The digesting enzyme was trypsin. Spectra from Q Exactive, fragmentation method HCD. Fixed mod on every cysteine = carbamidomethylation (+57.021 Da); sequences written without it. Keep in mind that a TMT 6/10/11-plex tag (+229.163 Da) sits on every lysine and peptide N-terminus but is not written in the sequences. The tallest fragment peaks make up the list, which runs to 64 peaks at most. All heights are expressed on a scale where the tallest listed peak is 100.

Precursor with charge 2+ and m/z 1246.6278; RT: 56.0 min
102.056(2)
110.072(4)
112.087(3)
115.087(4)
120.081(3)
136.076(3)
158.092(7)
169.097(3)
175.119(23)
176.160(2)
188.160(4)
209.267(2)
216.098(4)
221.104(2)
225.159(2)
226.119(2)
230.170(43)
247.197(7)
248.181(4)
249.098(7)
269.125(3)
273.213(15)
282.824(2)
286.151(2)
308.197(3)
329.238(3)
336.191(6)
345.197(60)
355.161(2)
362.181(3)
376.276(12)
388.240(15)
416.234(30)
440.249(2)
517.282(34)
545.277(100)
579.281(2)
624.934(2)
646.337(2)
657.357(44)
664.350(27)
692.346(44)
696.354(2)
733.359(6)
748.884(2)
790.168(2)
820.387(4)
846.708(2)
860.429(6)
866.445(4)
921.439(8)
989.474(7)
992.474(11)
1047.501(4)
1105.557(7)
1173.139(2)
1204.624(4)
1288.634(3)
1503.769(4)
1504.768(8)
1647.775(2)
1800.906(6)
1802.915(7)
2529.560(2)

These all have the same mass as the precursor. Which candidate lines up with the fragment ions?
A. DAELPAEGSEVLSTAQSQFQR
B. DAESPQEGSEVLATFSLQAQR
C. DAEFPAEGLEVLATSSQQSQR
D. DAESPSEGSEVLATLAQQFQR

C fits best.

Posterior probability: 99%
Annotated peaks:
  102.06 immonium E
  112.09 immonium R-NH3
  120.08 immonium F
  158.09 y1-NH3
  169.10 int. PA
  175.12 y1
  216.10 int. SQ
  230.17 intact tag
  286.15 y2-NH3
  345.20 b1
  355.16 int. PAEG
  388.24 a2
  416.23 b2
  517.28 a3
  545.28 b3
  664.35 a4
  692.35 b4
  733.36 y6
  820.39 y7
  860.43 b6
  921.44 y8
  989.47 b7
  992.47 y9
  1105.56 y10
  1204.62 y11
  1288.63 b10
  1503.77 y14
  1800.91 y17